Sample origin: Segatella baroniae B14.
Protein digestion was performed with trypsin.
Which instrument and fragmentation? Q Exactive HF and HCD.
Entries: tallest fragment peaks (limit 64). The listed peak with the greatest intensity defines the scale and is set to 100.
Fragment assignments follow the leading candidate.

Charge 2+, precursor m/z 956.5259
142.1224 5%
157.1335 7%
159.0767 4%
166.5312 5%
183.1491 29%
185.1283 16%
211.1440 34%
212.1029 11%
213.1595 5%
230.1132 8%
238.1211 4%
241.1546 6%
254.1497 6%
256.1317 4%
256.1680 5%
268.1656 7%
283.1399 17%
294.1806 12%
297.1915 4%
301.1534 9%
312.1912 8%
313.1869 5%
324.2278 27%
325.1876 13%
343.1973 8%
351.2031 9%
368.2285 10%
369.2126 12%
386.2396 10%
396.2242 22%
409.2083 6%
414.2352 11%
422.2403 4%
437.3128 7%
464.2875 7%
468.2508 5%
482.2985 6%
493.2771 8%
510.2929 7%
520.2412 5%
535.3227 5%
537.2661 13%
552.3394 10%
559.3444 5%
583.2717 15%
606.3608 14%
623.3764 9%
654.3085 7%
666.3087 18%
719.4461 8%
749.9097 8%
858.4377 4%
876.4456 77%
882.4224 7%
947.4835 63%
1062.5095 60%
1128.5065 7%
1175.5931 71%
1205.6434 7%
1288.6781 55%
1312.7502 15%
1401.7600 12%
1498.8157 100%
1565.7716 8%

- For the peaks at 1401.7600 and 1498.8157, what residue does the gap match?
  With a residue mass of 97.0528, proline (P) matches the gap of 97.0557.

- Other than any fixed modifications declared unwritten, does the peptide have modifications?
  No.

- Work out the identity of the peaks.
  294.1806 = y2, 409.2083 = y3, 537.2661 = y4, 666.3087 = y5, 876.4456 = y7, 947.4835 = y8, 1062.5095 = y9, 1175.5931 = y10, 1288.6781 = y11, 1401.7600 = y12, 1498.8157 = y13, 749.9097 = y13^2, 185.1283 = b2, 256.1680 = b3, 313.1869 = b4, 414.2352 = b5, 520.2412 = y4-NH3, 858.4377 = y7-H2O, 396.2242 = b5-H2O, 493.2771 = b6-H2O, 606.3608 = b7-H2O, 719.4461 = b8-H2O, 157.1335 = a2, 386.2396 = a5, 159.0767 = GT internal, 183.1491 = PI-CO internal, 211.1440 = PI internal, 212.1029 = AGT-H2O internal, 230.1132 = AGT internal, 312.1912 = TPI internal, 324.2278 = PII internal, 369.2126 = GTPI internal, 437.3128 = PIII internal, 552.3394 = PIIID internal, 583.2717 = PIEQD internal, 623.3764 = PIIIDA internal

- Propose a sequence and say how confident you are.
  LAAGTPIIIDAPIEQDFK
Confidence in the match: high, 99%

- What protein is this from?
  Aminotransferase (PBR_1101, D8E011), residues 134 to 151.

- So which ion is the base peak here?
  The peak at m/z 1498.8157 is the ion y13, which here means the last 13 residues (PIIIDAPIEQDFK), charge 1+.

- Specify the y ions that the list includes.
  y2, y3, y4, y5, y7, y8, y9, y10, y11, y12 and y13.